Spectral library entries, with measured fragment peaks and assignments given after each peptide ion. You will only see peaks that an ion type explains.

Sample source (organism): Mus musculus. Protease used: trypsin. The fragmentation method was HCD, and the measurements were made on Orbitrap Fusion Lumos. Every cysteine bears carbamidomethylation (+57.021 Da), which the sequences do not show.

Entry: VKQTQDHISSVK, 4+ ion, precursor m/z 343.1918
	129.1016  100 y1-H2O
	130.0859  48 y1-NH3
	147.1121  53 y1
	202.1141  16 y4-NH3++
	223.1542  5 int(HI-CO)
	225.0971  6 int(DH-CO)
	228.1692  10 b2
	230.1121  6 int(QT)
	246.1801  13 y2
	251.1488  5 int(HI)
	253.0918  12 int(DH)
	257.1602  5 int(KQ)
	315.2022  15 y3-H2O
	333.2110  12 y3
	335.6964  7 y6++
	356.2282  5 b3
	366.1752  5 int(DHI)
	393.2082  5 y7++
	420.2430  49 y4
	448.7273  11 y8-NH3++
	507.7615  5 y9++
	533.3284  23 y5
	563.2798  10 y10-NH3++
	670.3853  6 y6
	785.4105  8 y7
Match confidence: 0.99

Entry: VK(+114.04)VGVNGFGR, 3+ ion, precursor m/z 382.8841
	120.0808  39 immonium F
	129.1019  26 int(VG-CO)
	157.0969  8 int(VG)
	158.0924  13 y1-NH3
	175.1184  28 y1
	214.1177  12 int(VN)
	215.1137  20 y2-NH3
	232.1400  100 y2
	256.1654  6 int(VGV)
	271.1391  45 int(GVN)
	314.2188  6 a2
	325.1873  16 b2-NH3
	328.1602  9 int(GVNG)
	342.2136  26 b2
	370.2069  18 int(VGVN)
	379.2086  29 y3
	399.2343  22 int(K(+114.04)VG)
	436.2309  80 y4
	441.2809  8 b3
	481.2796  6 b4-NH3
	498.3038  30 b4
	533.2463  73 y5-NH3
	550.2736  59 y5
	597.3689  15 b5
	632.3120  11 y6-NH3
	689.3323  36 y7-NH3
	706.3550  8 y7
	788.4021  11 y8-NH3
Match confidence: 0.99

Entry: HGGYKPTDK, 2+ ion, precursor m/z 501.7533
	110.0708  100 immonium H
	129.1016  37 y1-H2O
	147.1127  18 y1
	195.0867  59 b2
	428.7014  32 b8++
	433.2195  27 y8++
	442.2303  19 y4-H2O
	460.2377  52 y4
	492.7484  80 precursor-H2O++
	543.2695  29 b5
	808.4127  32 y7
	865.4394  82 y8
Match confidence: 0.99

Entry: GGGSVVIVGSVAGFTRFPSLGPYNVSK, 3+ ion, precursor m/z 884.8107
	213.1584  11 int(VI)
	234.1433  15 y2
	241.0925  18 b4-H2O
	259.1023  14 b4
	276.1331  12 int(AGF)
	330.1763  16 a5
	332.1608  10 int(FPS)
	340.1598  39 b5-H2O
	358.1702  19 b5
	429.2436  17 y4-H2O
	439.2285  31 b6-H2O
	457.2392  20 b6
	552.3122  13 b7-H2O
	570.3207  13 b7
	707.3684  11 y6
	764.3917  22 y7
	835.4319  17 y15++
	870.9594  18 y16++
	920.4822  10 y17++
	964.0024  18 y18++
	964.5035  30 y9
	992.5140  100 y19++
	1033.5353  11 y20-NH3++
	1042.0433  82 y20++
	1061.5587  20 y10
	1098.5874  79 y21++
	1148.1238  42 y22++
	1465.7642  10 y13
	1740.8855  10 y16
Match confidence: 0.99

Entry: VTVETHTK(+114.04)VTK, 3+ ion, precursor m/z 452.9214
	129.1018  60 y1-H2O
	130.0863  20 y1-NH3
	147.1125  33 y1
	173.1283  100 a2
	183.1132  21 b2-H2O
	201.1227  76 b2
	248.1602  36 y2
	414.2393  25 y6++
	464.7641  42 y7++
	520.2796  35 y8-H2O++
	529.2844  37 y8++
	578.8165  84 y9++
	620.3319  23 y10-H2O++
	629.3433  96 y10++
	690.4141  51 y5
	827.4708  35 y6
	928.5171  38 y7
	1057.5636  43 y8
Match confidence: 0.99